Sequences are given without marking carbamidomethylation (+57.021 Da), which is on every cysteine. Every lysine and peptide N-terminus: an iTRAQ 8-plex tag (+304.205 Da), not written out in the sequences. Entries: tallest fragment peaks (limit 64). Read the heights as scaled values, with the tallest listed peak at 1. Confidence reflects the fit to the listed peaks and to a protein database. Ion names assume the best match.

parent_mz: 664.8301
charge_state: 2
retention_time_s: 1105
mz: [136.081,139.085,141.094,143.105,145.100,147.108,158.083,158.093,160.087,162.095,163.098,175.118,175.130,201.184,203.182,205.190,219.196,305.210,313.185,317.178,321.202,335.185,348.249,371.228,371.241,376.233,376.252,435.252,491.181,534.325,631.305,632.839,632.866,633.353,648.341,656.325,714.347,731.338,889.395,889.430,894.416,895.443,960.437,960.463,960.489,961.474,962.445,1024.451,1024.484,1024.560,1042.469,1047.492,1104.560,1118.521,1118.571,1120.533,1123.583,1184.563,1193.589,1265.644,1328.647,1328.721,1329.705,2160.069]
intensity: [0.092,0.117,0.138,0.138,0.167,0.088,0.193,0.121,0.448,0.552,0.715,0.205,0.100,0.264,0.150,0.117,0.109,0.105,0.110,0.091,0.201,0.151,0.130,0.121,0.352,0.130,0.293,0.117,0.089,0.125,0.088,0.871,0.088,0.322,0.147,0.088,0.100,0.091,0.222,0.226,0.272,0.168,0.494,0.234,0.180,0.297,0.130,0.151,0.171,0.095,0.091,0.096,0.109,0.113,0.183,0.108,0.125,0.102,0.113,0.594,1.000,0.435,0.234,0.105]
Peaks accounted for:
175.118 → y1
376.252 → b1
534.325 → b3
894.416 → b6
158.093 → y1-NH3
371.241 → y3-CH4SO
348.249 → a1
632.839 → prec-CH4SO++
656.325 → prec-NH3++
305.210 → tag ion
Plausible peptides:
1. ASANMDLM[Oxidation]R | 0.85
2. ASANM[Oxidation]DLMR | 0.05
The peaks do not settle the modification site.
Elemental formula: C46[13C]7H93N16[15N]O18S2
Theoretical neutral mass: 1327.6531 Da
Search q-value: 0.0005
Source protein: Cytosol aminopeptidase (LAP3, A0ABI7ZES9)
Species: Felis catus

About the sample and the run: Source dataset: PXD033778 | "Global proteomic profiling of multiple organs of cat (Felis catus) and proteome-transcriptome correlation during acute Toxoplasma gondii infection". The sample analysed here came from Felis catus. Experimental condition: time: 7 days post-infection. Proteins were cut into peptides with trypsin. Instrument for these spectra: TripleTOF 5600.